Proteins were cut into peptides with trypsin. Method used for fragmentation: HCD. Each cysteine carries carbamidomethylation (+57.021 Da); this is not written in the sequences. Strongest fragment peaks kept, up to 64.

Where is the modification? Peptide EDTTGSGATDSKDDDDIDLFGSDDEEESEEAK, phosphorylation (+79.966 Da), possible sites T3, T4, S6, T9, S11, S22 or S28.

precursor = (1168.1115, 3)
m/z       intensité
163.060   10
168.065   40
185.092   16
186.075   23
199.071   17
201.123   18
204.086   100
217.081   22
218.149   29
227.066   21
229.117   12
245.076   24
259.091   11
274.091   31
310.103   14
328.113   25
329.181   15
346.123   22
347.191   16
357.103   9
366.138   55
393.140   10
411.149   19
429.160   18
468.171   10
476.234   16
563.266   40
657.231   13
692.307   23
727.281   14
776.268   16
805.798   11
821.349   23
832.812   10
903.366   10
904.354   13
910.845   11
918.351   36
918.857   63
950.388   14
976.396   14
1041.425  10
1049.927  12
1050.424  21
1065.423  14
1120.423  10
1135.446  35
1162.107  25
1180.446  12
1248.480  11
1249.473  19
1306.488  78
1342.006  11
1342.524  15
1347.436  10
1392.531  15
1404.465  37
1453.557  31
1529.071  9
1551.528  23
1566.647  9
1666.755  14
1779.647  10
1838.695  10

The site is S22, that is, EDTTGSGATDSKDDDDIDLFGS[Phospho]DDEEESEEAK. Ion(s) y5 at 563.266, y6 at 692.307 and y7 at 821.349: match for S22, no match for S28. The signal assigned to y13++ at 776.268, y12 at 1404.465 and y13 at 1551.528 is compatible with S22 and not with S11. The site that agrees with y13++ at 776.268, y12 at 1404.465 and y13 at 1551.528 is S22 and not T9.

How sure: secure
Peak assignments: 201.12 [y2-NH3], 217.08 [a2], 218.15 [y2], 227.07 [b2-H2O], 229.12 [internal DI], 245.08 [b2], 259.09 [internal EE], 328.11 [b3-H2O], 329.18 [y3-H2O], 346.12 [b3], 347.19 [y3], 429.16 [b4-H2O], 476.23 [y4], 563.27 [y5], 692.31 [y6], 727.28 [y13-H3PO4++], 776.27 [y13++], 805.80 [b16++], 821.35 [y7], 832.81 [y14++], 910.85 [b18-H2O++], 950.39 [y8], 976.40 [b19++], 1041.43 [b20-NH3++], 1049.93 [b20++], 1050.42 [b20++ 13C], 1065.42 [y9], 1135.45 [parent-H3PO4+++], 1162.11 [parent-H2O+++], 1180.45 [y10], 1248.48 [b13-NH3], 1249.47 [y11-H3PO4], 1306.49 [y12-H3PO4], 1342.01 [y23++], 1347.44 [y11], 1392.53 [y24++], 1404.47 [y12], 1453.56 [y13-H3PO4], 1551.53 [y13], 1566.65 [y14-H3PO4], 1779.65 [y15], 1838.70 [b18]